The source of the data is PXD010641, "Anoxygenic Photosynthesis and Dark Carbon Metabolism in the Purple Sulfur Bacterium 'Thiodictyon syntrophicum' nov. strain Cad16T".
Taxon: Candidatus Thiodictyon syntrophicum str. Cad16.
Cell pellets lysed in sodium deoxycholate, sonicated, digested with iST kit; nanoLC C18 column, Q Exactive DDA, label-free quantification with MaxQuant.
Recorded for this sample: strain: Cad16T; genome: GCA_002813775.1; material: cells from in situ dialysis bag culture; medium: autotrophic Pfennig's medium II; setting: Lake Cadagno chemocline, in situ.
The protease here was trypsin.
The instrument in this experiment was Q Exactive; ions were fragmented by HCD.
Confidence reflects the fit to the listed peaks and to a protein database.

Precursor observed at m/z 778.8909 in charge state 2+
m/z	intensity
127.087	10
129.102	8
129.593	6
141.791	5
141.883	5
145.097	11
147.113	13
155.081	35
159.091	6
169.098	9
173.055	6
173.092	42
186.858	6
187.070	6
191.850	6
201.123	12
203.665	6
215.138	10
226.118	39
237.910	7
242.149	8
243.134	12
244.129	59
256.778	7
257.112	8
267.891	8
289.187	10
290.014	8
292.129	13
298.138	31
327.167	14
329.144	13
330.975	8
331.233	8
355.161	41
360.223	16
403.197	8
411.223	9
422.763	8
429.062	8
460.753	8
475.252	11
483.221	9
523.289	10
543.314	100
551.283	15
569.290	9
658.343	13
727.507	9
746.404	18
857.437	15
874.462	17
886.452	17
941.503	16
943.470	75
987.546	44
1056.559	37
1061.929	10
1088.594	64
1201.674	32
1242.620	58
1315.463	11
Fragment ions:
y1 +K: 147.113
y3 +AL: 331.233
y5 +PD: 543.314
y6 +D: 658.343
y8 +DI: 886.452
y9 +G: 943.470
y10 +L: 1056.559
y12 +GE: 1242.620
b2 +TA: 173.092
b3 +A: 244.129
y1-H2O: 129.102
b2-H2O: 155.081
b3-H2O: 226.118
b6-H2O: 483.221
a2: 145.097
int. GD: 173.055
int. GE: 187.070
int. EL-CO: 215.138
int. EL: 243.134
int. AAGE: 329.144
Peptide candidates:
1) TAAAGELGDIDPDALK (confidence 99%)
Mods: none | Chemical formula: C66H109N17O26 | Calculated mass: 1555.7730 Da | Explained intensity: 50% | Backbone bonds with an ion: 10 of 15 | Protein: Dinitrogenase iron-molybdenum cofactor biosynthesis protein (THSYN_08860, A0A2K8U6L1) | Location: 55-70 | Order not shown by the fragments: T1-A2, G5-E6, D9-I10, P12-D13, A14-L15